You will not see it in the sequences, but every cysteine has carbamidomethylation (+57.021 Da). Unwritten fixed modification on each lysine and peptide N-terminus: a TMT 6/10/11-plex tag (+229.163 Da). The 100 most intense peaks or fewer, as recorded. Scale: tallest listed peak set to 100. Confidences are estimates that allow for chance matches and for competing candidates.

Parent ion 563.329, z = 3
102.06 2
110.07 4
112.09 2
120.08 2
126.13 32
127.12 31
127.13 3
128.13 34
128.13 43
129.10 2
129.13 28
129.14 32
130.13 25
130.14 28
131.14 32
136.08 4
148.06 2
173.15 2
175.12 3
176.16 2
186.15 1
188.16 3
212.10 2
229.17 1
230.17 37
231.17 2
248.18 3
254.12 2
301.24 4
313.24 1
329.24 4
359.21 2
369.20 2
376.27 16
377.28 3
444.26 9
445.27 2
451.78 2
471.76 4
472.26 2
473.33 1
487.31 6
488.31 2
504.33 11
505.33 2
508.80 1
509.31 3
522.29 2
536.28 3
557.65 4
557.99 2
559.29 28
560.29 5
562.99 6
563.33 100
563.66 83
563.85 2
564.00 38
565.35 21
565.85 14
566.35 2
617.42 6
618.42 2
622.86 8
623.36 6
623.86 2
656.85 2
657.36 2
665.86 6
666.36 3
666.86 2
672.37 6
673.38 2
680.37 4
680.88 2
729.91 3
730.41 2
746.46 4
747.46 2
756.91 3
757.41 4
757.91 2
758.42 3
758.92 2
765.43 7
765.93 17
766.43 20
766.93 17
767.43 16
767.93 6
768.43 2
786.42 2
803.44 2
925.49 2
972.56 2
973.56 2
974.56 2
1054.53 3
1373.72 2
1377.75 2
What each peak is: {"376.27": "y1 +K", "504.33": "y2 +Q", "617.42": "y3 +I", "746.46": "y4 +E", "451.78": "y5++ +R", "508.80": "y6++ +N", "565.35": "y7++ +L", "622.86": "y8++ +D", "680.37": "y9++ +D", "329.24": "b1 +V", "444.26": "b2 +D", "559.29": "b3 +D", "672.37": "b4 +L", "786.42": "b5 +N", "471.76": "b6++ +R", "536.28": "b7++ +E", "656.85": "b9++ +IQ", "487.31": "y2-NH3", "925.49": "b6-NH3", "1054.53": "b7-NH3", "301.24": "a1", "758.42": "a5", "557.65": "prec-NH3+++", "563.33": "prec+++", "102.06": "imm(E)", "112.09": "imm(R-NH3)", "230.17": "cleaved tag", "126.13": "reporter", "127.12": "reporter", "127.13": "reporter", "128.13": "reporter", "128.13": "reporter", "129.13": "reporter", "129.14": "reporter", "130.13": "reporter", "130.14": "reporter", "131.14": "reporter", "231.17": "cleaved tag iso1", "377.28": "y1 iso1", "445.27": "b2 iso1", "472.26": "b6++ iso1", "488.31": "y2-NH3 iso1", "505.33": "y2 iso1", "557.99": "prec-NH3+++ iso1", "560.29": "b3 iso1", "563.66": "prec+++ iso1", "564.00": "prec+++ iso2", "565.85": "y7++ iso1", "566.35": "y7++ iso2", "618.42": "y3 iso1", "623.36": "y8++ iso1", "623.86": "y8++ iso2", "657.36": "b9++ iso1", "673.38": "b4 iso1", "680.88": "y9++ iso1", "747.46": "y4 iso1"}
Proposed sequence: VDDLNREIQK (high)
PTMs: only the fixed ones; Calculated mass: 1686.9670 Da; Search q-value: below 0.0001; Order not fixed by the main ion series: none

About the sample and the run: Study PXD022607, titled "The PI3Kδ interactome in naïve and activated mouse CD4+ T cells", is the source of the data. Species: Mus musculus. Experimental condition: material: CD4+ T cell blasts; extract: streptavidin affinity purification; mixed: p110δ-AviTag vs control pull-down, unstimulated vs TCR-stimulated. Proteolysis: trypsin. Recorded with HCD fragmentation (instrument: Q Exactive Plus).